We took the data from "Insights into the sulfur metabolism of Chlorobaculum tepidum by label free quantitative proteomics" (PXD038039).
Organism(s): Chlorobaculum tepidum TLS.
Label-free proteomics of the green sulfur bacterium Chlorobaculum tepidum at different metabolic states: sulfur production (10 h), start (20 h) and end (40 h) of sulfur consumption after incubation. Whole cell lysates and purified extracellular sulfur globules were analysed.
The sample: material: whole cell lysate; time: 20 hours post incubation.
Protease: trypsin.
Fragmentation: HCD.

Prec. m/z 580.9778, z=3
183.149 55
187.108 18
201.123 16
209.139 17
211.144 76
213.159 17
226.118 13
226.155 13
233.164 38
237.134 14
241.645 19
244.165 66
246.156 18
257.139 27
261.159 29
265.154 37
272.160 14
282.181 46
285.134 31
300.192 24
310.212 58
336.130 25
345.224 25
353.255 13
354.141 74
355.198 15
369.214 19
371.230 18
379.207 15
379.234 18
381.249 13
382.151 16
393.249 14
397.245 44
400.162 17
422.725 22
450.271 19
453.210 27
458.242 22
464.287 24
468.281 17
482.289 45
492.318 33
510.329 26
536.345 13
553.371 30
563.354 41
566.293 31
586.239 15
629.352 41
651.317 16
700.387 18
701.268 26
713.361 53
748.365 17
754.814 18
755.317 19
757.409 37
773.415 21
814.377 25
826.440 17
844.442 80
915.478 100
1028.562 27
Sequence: TDHVLFIASGAFHVAR (99%)
Modifications: none
Monoisotopic mass: 1739.9107 Da
Cleavages seen: 12 of 15
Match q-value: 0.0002
Observed mass: 1739.912 Da
Residues whose order the peaks leave open: T1-H3, A15-R16
Labelled peaks:
183.149 55 unassigned
187.108 18 unassigned
201.123 16 unassigned
209.139 17 unassigned
211.144 76 unassigned
213.159 17 unassigned
226.118 13 unassigned
226.155 13 unassigned
233.164 38 unassigned
237.134 14 unassigned
241.645 19 y4²⁺
244.165 66 unassigned
246.156 18 y2
257.139 27 unassigned
261.159 29 unassigned
265.154 37 unassigned
272.160 14 internal IAS
282.181 46 unassigned
285.134 31 unassigned
300.192 24 unassigned
310.212 58 unassigned
336.130 25 b3-H2O
345.224 25 y3
353.255 13 unassigned
354.141 74 b3
355.198 15 unassigned
369.214 19 unassigned
371.230 18 unassigned
379.207 15 y7²⁺
379.234 18 unassigned
381.249 13 unassigned
382.151 16 unassigned
393.249 14 unassigned
397.245 44 unassigned
400.162 17 unassigned
422.725 22 y8²⁺
450.271 19 unassigned
453.210 27 b4
458.242 22 y9²⁺
464.287 24 unassigned
468.281 17 unassigned
482.289 45 unassigned
492.318 33 unassigned
510.329 26 unassigned
536.345 13 unassigned
553.371 30 unassigned
563.354 41 unassigned
566.293 31 b5
586.239 15 unassigned
629.352 41 y5
651.317 16 unassigned
700.387 18 y6
701.268 26 unassigned
713.361 53 b6
748.365 17 unassigned
754.814 18 unassigned
755.317 19 unassigned
757.409 37 y7
773.415 21 unassigned
814.377 25 unassigned
826.440 17 b7
844.442 80 y8
915.478 100 y9
1028.562 27 y10